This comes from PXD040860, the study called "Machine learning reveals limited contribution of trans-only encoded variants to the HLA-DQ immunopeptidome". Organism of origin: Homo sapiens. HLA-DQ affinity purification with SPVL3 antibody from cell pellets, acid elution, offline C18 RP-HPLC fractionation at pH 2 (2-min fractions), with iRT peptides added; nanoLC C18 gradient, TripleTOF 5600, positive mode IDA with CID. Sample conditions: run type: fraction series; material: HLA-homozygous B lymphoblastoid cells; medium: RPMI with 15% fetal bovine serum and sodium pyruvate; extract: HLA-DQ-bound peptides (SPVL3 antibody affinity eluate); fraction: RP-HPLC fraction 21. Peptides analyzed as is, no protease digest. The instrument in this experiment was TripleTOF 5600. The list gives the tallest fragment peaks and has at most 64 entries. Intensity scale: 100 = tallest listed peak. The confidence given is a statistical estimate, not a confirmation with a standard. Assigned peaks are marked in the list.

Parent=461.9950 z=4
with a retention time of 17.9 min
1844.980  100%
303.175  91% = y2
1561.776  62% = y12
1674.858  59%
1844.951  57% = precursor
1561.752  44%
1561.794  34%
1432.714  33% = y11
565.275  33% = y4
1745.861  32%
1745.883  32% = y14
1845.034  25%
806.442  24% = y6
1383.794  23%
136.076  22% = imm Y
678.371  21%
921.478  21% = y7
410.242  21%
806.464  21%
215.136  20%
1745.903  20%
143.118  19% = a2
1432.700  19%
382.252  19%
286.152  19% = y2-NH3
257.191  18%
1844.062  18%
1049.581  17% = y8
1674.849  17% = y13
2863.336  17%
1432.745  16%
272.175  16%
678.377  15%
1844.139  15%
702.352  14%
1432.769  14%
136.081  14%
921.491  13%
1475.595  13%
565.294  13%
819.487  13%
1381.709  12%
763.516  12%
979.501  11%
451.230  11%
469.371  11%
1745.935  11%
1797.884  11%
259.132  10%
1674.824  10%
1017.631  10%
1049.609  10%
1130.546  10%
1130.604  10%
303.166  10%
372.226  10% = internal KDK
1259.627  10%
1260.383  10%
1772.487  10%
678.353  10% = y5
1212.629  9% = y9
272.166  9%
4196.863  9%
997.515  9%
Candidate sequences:
1. VALEGYYKDKLFDQR | near certain
PTMs: none
Formula: C85H129N21O25
Mass error: +2.2 ppm
Backbone bonds with an ion: 11 of 14
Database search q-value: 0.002
Protein match: Peptidyl-prolyl cis-trans isomerase FKBP4 (FKBP4, Q02790)
Residues: 172-186
Measured neutral mass: 1843.951 Da
Order not shown by the fragments: G5-Y6, F12-D13, Q14-R15